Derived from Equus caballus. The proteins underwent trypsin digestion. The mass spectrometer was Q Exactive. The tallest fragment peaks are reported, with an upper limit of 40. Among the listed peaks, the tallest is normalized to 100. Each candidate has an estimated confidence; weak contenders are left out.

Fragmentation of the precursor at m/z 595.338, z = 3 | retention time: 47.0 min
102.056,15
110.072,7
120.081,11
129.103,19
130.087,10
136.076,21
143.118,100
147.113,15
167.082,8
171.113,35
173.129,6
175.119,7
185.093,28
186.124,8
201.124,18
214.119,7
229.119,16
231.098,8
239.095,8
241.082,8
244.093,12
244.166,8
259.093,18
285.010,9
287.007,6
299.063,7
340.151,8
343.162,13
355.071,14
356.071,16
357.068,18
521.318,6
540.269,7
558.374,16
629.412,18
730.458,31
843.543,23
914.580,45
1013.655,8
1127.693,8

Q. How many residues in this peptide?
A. The peptide has 17 residues.

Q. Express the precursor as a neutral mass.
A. In daltons, 1782.992, from (m/z − 1.00728) × 3.

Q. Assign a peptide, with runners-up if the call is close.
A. AVEEVENVALTAGVVRK
How sure: 0.99
Alternatives: none close

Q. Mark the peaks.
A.
- 102.06: imm(E)
- 129.10: y1-H2O
- 130.09: y1-NH3
- 143.12: a2
- 147.11: y1
- 171.11: b2
- 186.12: NV-CO internal
- 201.12: VE-CO internal
- 214.12: NV internal
- 229.12: VE internal
- 231.10: EE-CO internal
- 241.08: EE-H2O internal
- 244.09: EN internal
- 259.09: EE internal
- 343.16: VEN internal
- 558.37: y5
- 629.41: y6
- 730.46: y7
- 843.54: y8
- 914.58: y9
- 1013.66: y10
- 1127.69: y11

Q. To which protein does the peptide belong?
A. Gamma-synuclein (SNCG, A0A9L0RMF5), residues 81 to 97.

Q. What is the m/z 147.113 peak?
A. Identity of m/z 147.113: y1 - the last residue (K), charge 1+.

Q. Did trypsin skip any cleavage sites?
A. Yes, 1; the enzyme did not cut after R16.